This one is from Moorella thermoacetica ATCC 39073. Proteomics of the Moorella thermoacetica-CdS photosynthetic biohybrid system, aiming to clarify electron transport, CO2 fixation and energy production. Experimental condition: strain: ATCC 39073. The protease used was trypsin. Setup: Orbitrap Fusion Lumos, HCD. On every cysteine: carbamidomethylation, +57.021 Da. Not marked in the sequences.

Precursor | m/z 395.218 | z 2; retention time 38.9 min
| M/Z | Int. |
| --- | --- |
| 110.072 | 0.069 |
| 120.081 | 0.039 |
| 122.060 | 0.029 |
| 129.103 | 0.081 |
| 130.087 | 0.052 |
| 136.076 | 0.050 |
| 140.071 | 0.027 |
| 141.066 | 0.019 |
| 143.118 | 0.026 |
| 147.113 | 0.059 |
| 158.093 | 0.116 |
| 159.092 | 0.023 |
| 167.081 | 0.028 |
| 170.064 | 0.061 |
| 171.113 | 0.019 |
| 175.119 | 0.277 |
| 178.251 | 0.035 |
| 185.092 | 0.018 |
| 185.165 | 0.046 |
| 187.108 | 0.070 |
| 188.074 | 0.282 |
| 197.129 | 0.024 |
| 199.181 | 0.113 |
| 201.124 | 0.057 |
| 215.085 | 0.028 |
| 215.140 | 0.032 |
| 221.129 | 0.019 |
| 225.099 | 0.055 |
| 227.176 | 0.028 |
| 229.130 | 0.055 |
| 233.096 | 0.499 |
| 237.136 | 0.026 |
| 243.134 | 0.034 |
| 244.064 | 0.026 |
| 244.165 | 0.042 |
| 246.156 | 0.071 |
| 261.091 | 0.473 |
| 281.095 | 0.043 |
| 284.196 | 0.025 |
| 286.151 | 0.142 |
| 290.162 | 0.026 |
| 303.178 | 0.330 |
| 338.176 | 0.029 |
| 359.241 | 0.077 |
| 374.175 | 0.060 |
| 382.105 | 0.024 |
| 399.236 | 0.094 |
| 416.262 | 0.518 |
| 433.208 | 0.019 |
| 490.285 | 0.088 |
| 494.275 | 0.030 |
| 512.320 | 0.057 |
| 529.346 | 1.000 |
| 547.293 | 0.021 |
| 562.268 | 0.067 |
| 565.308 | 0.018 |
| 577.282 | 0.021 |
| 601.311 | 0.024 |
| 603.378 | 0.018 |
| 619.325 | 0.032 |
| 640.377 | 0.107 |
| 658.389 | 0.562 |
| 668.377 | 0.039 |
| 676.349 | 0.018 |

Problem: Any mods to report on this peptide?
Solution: No, none to report.

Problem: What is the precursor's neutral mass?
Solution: It comes to 788.421 Da, via (m/z − 1.00728) × 2.

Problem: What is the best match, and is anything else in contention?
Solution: MELLGAR, almost certain

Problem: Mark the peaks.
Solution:
- internal-LG-CO, 143.118
- y1-NH3, 158.093
- internal-LG, 171.113
- y1, 175.119
- internal-LL-CO, 199.181
- internal-EL-CO, 215.140
- internal-LL, 227.176
- y2-NH3, 229.130
- a2, 233.096
- internal-EL, 243.134
- y2, 246.156
- b2, 261.091
- internal-LLG, 284.196
- y3-NH3, 286.151
- y3, 303.178
- b3, 374.175
- y4-NH3, 399.236
- y4, 416.262
- y5-NH3, 512.320
- y5, 529.346
- y6-H2O, 640.377
- y6, 658.389

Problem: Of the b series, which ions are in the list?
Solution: b2 and b3.

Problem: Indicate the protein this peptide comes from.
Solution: Tryptophan synthase beta chain (trpB, Q2RIT9), residues 151 to 157; number of other genes with the same peptide: 1.